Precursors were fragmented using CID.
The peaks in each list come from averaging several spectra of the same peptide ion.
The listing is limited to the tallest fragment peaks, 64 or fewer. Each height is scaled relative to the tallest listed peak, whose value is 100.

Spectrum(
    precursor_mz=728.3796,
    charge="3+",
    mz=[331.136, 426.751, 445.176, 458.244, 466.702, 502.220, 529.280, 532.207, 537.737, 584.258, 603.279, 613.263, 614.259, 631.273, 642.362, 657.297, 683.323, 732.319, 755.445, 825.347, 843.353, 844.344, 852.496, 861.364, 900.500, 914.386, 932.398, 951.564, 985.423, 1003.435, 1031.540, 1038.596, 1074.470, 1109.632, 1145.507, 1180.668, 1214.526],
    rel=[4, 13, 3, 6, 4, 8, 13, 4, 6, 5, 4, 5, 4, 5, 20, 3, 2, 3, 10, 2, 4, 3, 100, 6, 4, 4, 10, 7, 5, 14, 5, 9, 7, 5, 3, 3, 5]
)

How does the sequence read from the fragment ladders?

Precursor: m/z 728.3796; charge: 3+; neutral mass: 2182.117 Da.

y ions: C-terminus first, starting mass water plus a proton (19.018):
y ion 458.244: +439.226 = a gap of unknown composition
y ion 529.280: +71.036 = A
y ion 642.362: +113.082 = L/I
y ion 755.445: +113.083 = L/I
y ion 852.496: +97.051 = P
y ion 951.564: +99.068 = V
y ion 1038.596: +87.032 = S
y ion 1109.632: +71.036 = A
y ion 1180.668: +71.036 = A
Between the last y ion and the whole peptide (MH+): 1002.46 = a gap of unknown composition

b ions read from the N-terminal end; the starting point is a proton (1.007):
b ion 331.136: +330.129 = a gap of unknown composition
b ion 445.176: +114.040 = N
b ion 532.207: +87.031 = S
b ion 631.273: +99.066 = V
b ion 732.319: +101.046 = T
b ion 861.364: +129.045 = E
b ion 932.398: +71.034 = A
b ion 1003.435: +71.037 = A
b ion 1074.470: +71.035 = A
b ion 1145.507: +71.037 = A

Together the steps give [330.129]NSVTEAAAASVPLLA[439.226], with each open stretch written as its mass. L is written for L/I.

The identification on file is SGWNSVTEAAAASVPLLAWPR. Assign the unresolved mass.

SGW weighs 330.133, for the gap of 330.129.
WPR weighs 439.233, for the gap of 439.226.
The whole peptide comes to 2182.117 Da, against 2182.117 measured.

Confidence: high, 99%
Ion assignments:
458.24  y3
529.28  y4
642.36  y5
755.45  y6
852.50  y7
426.75  y7²⁺
951.56  y8
1038.60  y9
1109.63  y10
1180.67  y11
331.14  b3
445.18  b4
532.21  b5
631.27  b6
732.32  b7
861.36  b8
932.40  b9
1003.44  b10
1074.47  b11
1145.51  b12
613.26  b6-H2O
843.35  b8-H2O
914.39  b9-H2O
985.42  b10-H2O
1214.53  b13-H2O
603.28  a6
614.26  b6-H2O iso1
844.34  b8-H2O iso1